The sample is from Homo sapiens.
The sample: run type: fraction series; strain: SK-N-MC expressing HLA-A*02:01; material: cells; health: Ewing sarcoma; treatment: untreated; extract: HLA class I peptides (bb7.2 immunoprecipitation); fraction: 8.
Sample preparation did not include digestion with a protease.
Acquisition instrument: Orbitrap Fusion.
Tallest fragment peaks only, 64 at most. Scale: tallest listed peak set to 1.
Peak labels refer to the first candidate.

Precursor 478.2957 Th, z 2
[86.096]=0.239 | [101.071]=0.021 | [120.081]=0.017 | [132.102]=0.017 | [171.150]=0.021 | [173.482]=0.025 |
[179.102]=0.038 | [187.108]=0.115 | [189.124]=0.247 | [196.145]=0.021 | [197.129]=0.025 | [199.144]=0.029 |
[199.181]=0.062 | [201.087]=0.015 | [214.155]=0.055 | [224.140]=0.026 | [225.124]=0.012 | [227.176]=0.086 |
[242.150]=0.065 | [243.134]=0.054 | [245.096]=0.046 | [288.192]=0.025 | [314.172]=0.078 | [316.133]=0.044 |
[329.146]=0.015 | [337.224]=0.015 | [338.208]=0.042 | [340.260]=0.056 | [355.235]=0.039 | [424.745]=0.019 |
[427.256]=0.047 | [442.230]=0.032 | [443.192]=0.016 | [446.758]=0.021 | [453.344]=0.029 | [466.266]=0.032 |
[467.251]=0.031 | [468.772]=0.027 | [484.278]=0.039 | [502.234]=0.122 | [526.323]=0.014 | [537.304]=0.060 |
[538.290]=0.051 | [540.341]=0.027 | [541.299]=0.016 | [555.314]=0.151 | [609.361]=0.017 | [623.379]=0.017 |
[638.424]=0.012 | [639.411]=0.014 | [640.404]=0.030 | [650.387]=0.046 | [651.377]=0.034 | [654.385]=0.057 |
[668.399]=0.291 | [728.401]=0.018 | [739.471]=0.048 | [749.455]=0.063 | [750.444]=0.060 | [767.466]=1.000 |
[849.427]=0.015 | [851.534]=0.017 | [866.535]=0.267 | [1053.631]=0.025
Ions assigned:
b7 767.466
b6 668.399
b8 866.535
y2 189.124
immonium L/I 86.096
b5 555.314
int. LL 227.176
int. LEA 314.172
b2 242.150
b7-H2O 749.455
int. LL-CO 199.181
b7-NH3 750.444
b5-H2O 537.304
a2 214.155
int. LE 243.134
b5-NH3 538.290
a7 739.471
int. LLEA 427.256
b6-H2O 650.387
b3-NH3 338.208
b4 484.278
b3 355.235
b6-NH3 651.377
b4-H2O 466.266
b4-NH3 467.251
a6 640.404
int. VV 199.144
b2-H2O 224.140
y3 288.192
a1 101.071
int. VV-CO 171.150
b3-H2O 337.224
int. EA 201.087
b2-NH3 225.124
ID: QLLEAIVVA - 0.99
Modifications: none
Formula: C44H78N10O13
Backbone bonds with an ion: 7 of 8
Protein: Protein polybromo-1 (PBRM1, Q86U86)
Taxon: Homo sapiens
Order taken from the database: Q1-L2